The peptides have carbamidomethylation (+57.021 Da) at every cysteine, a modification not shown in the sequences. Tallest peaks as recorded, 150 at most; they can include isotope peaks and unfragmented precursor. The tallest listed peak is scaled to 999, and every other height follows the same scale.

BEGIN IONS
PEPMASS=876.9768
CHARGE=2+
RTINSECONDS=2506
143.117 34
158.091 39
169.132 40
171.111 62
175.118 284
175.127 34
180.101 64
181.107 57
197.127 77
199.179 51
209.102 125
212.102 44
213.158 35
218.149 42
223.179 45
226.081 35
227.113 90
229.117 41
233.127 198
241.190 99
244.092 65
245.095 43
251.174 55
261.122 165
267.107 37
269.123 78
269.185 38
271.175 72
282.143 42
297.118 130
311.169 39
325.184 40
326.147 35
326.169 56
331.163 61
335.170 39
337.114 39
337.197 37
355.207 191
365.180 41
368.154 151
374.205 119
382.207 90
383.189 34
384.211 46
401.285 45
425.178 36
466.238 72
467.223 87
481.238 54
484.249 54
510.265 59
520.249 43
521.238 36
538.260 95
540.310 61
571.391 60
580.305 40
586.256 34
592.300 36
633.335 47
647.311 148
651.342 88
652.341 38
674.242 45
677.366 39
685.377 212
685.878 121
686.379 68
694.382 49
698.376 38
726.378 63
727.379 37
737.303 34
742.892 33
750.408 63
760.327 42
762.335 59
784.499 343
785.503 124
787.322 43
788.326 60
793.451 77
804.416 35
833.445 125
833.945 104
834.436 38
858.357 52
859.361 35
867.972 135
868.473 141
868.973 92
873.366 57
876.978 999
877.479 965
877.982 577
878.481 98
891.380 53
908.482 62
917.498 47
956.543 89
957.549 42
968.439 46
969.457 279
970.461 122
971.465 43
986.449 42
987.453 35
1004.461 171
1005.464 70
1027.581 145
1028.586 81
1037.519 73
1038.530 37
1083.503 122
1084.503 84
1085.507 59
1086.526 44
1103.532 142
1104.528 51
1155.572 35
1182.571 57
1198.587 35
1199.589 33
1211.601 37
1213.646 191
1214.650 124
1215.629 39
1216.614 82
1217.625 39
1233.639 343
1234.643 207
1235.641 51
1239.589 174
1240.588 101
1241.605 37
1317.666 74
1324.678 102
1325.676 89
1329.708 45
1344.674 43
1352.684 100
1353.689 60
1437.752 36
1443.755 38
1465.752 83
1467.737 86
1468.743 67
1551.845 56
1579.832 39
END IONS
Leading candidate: [+42.0106]-ILDRGEAGDNVGLLLR
Conf.: 70%
Also possible: anything else (prob. 30%)
Precursor neutral mass: 1751.939 Da
Ion assignments: 175.12 = y1, 401.29 = y3, 571.39 = y5, 784.50 = y7, 956.54 = y9, 1027.58 = y10, 1213.65 = y12, 685.38 = y13++, 742.89 = y14++, 269.19 = b2, 384.21 = b3, 540.31 = b4, 726.38 = b6, 969.46 = b9, 1083.50 = b10, 1182.57 = b11, 1239.59 = b12, 1352.68 = b13, 1465.75 = b14, 158.09 = y1-NH3, 271.18 = y2-NH3, 1467.74 = y14-NH3, 1579.83 = y15-H2O, 251.17 = b2-H2O, 580.31 = b5-NH3, 241.19 = a2, 698.38 = a6, 1211.60 = a12, 1324.68 = a13, 1437.75 = a14, 867.97 = precursor-H2O++, 876.98 = precursor++, 244.09 = internal AGD, 685.88 = y13++ 13C, 686.38 = y13++ 13C2, 727.38 = b6 13C, 785.50 = y7 13C, 868.47 = precursor-H2O++ 13C, 868.97 = precursor-H2O++ 13C2, 877.48 = precursor++ 13C, 877.98 = precursor++ 13C2, 878.48 = precursor++ 13C3, 957.55 = y9 13C, 970.46 = b9 13C, 971.47 = b9 13C2, 1028.59 = y10 13C, 1084.50 = b10 13C, 1085.51 = b10 13C2, 1214.65 = y12 13C, 1240.59 = b12 13C, 1325.68 = a13 13C, 1353.69 = b13 13C, 1468.74 = y14-NH3 13C

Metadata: Material from Flavobacterium johnsoniae UW101 was analysed. Sample conditions: strain: UW101; material: soluble fraction; extract: SDS-PAGE gel bands, trypsin digest. The sample was digested using trypsin. Instrument | Orbitrap Fusion Lumos.